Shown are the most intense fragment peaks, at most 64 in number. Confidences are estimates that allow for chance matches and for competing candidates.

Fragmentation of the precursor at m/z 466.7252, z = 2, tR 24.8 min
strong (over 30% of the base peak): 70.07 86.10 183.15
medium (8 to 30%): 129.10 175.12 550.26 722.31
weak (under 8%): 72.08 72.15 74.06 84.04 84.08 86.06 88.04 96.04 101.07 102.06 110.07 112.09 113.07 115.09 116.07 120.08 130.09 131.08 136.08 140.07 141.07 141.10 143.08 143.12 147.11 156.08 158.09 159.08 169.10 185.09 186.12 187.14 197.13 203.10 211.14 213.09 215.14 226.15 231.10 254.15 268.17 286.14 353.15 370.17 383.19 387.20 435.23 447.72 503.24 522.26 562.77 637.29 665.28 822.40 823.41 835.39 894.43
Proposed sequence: PLGDYPDR
Confidence in the match: 99%
Also possible: n/a
Modified residues: none | Monoisotopic mass: 931.4399 Da | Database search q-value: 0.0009 | Neutral mass: 931.436 Da | Specificity: one end was not made by the enzyme
Assigned peaks: 175.12 (y1+) | 387.20 (y3+) | 550.26 (y4+) | 665.28 (y5+) | 722.31 (y6+) | 835.39 (y7+) | 211.14 (b2+) | 268.17 (b3+) | 383.19 (b4+) | 158.09 (y1-NH3+) | 370.17 (y3-NH3+) | 183.15 (a2+) | 185.09 (PD-CO internal) | 213.09 (PD internal) | 286.14 (LGD internal) | 70.07 (immonium P) | 86.10 (immonium L/I) | 88.04 (immonium D) | 112.09 (immonium R-NH3) | 136.08 (immonium Y)

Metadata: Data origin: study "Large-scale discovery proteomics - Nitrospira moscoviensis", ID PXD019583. Sample: Nitrospira moscoviensis. Sample details: run type: fraction series; strain: M-1; genome: NZ_CP011801.1; material: cells; medium: NOB mineral salts medium with nitrite; setting: membrane bioreactor, steady state; extract: soluble protein fraction, high pH reversed-phase fractionated; fraction: high pH fraction 2. The enzyme used for digestion was trypsin. Spectra from Q Exactive.